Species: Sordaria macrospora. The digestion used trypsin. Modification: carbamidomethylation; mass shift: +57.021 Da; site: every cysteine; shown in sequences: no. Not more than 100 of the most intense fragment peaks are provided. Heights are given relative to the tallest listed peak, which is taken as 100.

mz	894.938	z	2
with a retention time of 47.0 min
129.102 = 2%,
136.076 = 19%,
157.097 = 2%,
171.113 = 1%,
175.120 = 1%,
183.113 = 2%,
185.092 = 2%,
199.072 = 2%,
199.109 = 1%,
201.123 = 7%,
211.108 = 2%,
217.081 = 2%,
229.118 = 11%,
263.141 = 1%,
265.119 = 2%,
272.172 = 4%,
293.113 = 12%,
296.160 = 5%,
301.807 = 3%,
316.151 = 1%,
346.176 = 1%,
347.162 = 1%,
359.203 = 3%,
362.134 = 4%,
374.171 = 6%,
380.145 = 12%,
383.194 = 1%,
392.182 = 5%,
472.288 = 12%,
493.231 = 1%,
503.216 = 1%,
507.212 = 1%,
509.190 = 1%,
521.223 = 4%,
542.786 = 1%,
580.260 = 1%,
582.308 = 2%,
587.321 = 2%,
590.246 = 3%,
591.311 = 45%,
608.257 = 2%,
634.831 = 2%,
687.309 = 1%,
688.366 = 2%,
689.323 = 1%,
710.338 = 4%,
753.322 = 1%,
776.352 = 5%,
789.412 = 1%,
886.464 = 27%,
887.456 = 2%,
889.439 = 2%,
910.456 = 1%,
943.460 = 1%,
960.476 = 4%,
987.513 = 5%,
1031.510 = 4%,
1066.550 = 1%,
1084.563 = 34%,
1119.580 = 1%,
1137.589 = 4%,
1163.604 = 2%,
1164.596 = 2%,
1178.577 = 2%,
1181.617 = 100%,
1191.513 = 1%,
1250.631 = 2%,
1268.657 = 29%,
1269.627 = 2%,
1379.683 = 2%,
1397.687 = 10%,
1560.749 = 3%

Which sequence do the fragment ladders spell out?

The neutral mass of the precursor (m/z 894.938, 2+) is 1787.861 Da.

y ladder from the C-terminus, baseline water + proton = 19.018:
y1 175.120: +156.102 = R
y2 272.172: +97.052 = P
y3 359.203: +87.031 = S
y4 472.288: +113.085 = L/I
y5 587.321: +115.033 = D
y6 688.366: +101.045 = T
y7 789.412: +101.046 = T
y8 886.464: +97.052 = P
y9 987.513: +101.049 = T
y10 1084.563: +97.050 = P
y11 1181.617: +97.054 = P
y12 1268.657: +87.040 = S
y13 1397.687: +129.030 = E
y14 1560.749: +163.062 = Y
Remaining mass between the last y ion and MH+: 228.12 = a mass that would fit D + L/I, or E + V

The b series is read from the N-terminus and starts from a proton (1.007):
b2 229.118: +228.111 = a mass that would fit D + L/I, or E + V, or M + P
b3 392.182: +163.064 = Y
b4 521.223: +129.041 = E
b5 608.257: +87.034 = S

So far the sequence reads <gap 228.111>YESPPTPTTDLSPR, with masses in place of the unread parts. Leu and Ile weigh the same, so both are written L.

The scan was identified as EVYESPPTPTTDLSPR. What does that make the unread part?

EV weighs 228.111, for the gap of 228.111.
The peptide's calculated mass is 1787.858 Da.

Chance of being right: 99%
What each peak is: imm Y = 136.076, SP-CO internal = 157.097, PT-CO internal = 171.113, y1 = 175.120, SP internal = 185.092, ES-H2O internal = 199.072, PT internal = 199.109, a2 = 201.123, b2-H2O = 211.108, ES internal = 217.081, b2 = 229.118, VY internal = 263.141, YE-CO internal = 265.119, y2 = 272.172, YE internal = 293.113, PPT internal = 296.160, DLS internal = 316.151, y3 = 359.203, YES-H2O internal = 362.134, b3-H2O = 374.171, YES internal = 380.145, SPPT internal = 383.194, b3 = 392.182, y4 = 472.288, a4 = 493.231, b4-H2O = 503.216, b4 = 521.223, y10²⁺ = 542.786, a5 = 580.260, y11-H2O²⁺ = 582.308, y5 = 587.321, b5-H2O = 590.246, y11²⁺ = 591.311, b5 = 608.257, y12²⁺ = 634.831, y6 = 688.366, y7 = 789.412, y8 = 886.464, y9 = 987.513, y10-H2O = 1066.550, y10 = 1084.563, y11-H2O = 1163.604, y11-NH3 = 1164.596, y11 = 1181.617, y12-H2O = 1250.631, y12 = 1268.657, y13-H2O = 1379.683, y13 = 1397.687, y14 = 1560.749